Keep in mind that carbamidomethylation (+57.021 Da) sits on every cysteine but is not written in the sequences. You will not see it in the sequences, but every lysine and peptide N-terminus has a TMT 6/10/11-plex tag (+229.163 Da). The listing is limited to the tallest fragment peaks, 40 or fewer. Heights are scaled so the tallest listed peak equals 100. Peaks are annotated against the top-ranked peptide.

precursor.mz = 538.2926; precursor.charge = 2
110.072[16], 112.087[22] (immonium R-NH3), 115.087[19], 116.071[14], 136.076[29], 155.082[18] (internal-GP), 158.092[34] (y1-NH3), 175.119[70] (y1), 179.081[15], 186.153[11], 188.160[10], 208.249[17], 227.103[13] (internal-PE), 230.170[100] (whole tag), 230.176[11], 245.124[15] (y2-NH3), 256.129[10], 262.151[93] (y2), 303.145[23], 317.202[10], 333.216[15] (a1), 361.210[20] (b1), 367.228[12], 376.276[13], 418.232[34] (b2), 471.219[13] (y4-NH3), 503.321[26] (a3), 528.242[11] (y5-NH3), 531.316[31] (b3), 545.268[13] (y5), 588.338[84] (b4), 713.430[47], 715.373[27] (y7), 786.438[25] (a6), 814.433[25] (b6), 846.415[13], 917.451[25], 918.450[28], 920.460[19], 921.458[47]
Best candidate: MGLGPESR
Reliability: secure
Mods: only the fixed ones
Molecular formula: C42[13C]4H79N12[15N]O14S
Error: +1.1 ppm
Matched intensity: 64%
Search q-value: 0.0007
Taxon: Homo sapiens

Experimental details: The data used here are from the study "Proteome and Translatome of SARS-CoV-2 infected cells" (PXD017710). The sample under study is from Homo sapiens. The sample: run type: fraction series; material: cells; fraction: 4. The sample was digested using trypsin. The mass spectrometer used was Q Exactive HF, with HCD as the fragmentation method.